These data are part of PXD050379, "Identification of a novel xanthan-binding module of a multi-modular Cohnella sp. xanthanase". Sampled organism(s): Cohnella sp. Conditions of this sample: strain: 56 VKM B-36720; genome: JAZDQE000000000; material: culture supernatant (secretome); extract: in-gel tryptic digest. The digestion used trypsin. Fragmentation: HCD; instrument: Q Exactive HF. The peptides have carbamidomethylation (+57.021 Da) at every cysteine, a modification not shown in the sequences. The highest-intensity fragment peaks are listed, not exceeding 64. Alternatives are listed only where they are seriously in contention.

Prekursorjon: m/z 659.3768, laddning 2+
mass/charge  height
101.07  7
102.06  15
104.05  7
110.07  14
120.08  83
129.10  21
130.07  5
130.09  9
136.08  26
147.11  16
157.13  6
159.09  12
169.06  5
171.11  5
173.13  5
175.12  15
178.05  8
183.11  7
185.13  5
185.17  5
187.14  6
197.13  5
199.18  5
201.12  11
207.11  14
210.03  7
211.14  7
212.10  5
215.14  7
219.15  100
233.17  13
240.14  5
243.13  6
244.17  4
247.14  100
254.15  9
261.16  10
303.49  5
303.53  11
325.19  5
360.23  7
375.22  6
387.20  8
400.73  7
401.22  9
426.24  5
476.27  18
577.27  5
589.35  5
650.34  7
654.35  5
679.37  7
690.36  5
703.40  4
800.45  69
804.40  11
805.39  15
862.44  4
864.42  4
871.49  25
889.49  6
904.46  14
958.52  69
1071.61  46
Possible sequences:
  VFLSAPNITLDK - 0.99
PTMs: none; Elemental formula: C61H100N14O18; Precursor mass error: +3.8 ppm; Share of listed intensity explained: 69%; Bond coverage: 9 of 11
Interpreted peaks:
  247.14 b2
  219.15 a2
  120.08 immonium F
  800.45 y7
  958.52 y9
  1071.61 y10
  871.49 y8
  129.10 y1-H2O
  476.27 y4
  147.11 y1
  233.17 internal FL-CO
  201.12 internal LS
  261.16 internal FL
  130.09 y1-NH3
  360.23 b3
  400.73 y7 2+
  183.11 internal LS-H2O
  215.14 internal IT
  187.14 internal IT-CO
  375.22 y3
  197.13 internal IT-H2O
  325.19 internal PNI
  212.10 internal PN
  173.13 internal LS-CO
  426.24 internal PNIT
  654.35 internal PNITLD
  589.35 y5
  703.40 y6